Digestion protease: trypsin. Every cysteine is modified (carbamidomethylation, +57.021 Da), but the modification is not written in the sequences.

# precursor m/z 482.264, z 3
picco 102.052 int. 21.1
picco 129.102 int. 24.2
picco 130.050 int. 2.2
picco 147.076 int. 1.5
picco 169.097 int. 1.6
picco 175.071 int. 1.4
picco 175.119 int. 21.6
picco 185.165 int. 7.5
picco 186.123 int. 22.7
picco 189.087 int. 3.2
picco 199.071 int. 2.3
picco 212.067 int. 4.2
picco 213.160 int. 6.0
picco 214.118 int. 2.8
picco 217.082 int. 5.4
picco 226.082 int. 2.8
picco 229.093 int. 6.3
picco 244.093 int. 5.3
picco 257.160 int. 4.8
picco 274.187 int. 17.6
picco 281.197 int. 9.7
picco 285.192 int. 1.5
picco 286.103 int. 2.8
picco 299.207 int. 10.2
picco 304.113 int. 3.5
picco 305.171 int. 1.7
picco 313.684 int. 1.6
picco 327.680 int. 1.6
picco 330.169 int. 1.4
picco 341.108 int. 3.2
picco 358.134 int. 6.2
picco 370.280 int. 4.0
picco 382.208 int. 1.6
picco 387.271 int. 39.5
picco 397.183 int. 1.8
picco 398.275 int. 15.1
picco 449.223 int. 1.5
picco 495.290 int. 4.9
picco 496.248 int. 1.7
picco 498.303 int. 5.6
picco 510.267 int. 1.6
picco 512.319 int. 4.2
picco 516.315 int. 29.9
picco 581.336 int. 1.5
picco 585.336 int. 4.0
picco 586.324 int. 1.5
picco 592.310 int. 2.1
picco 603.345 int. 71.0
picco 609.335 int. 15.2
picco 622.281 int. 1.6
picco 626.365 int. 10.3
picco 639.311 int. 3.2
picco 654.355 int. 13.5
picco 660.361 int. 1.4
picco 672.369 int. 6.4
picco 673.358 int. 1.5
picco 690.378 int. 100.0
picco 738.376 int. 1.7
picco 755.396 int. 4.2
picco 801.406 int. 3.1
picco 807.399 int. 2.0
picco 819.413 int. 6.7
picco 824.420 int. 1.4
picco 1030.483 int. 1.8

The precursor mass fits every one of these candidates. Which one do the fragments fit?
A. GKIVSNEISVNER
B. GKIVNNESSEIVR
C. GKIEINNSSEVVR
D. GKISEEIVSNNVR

B, namely GKIVNNESSEIVR.

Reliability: high, 99%
Identified fragments:
mz,ion
147.08,int. SS-28
169.10,b2-17
175.07,int. SS
175.12,y1
185.17,int. IV-28
186.12,b2
189.09,int. ES-28
199.07,int. ES-18
213.16,int. IV
214.12,int. VN
217.08,int. ES
226.08,int. NE-18
229.09,int. NN
244.09,int. NE
257.16,y2-17
274.19,y2
281.20,b3-18
286.10,int. ESS-18
299.21,b3
304.11,int. ESS
305.17,b6-17^2
313.68,b6^2
358.13,int. NNE
370.28,a4
387.27,y3
398.28,b4
495.29,b5-17
498.30,y4-18
512.32,b5
516.32,y4
585.34,y5-18
586.32,y5-17
603.35,y5
609.34,b6-17
626.37,b6
672.37,y6-18
690.38,y6
738.38,b7-17
755.40,b7
801.41,y7-18
819.41,y7
824.42,b8-18
1030.48,y9-17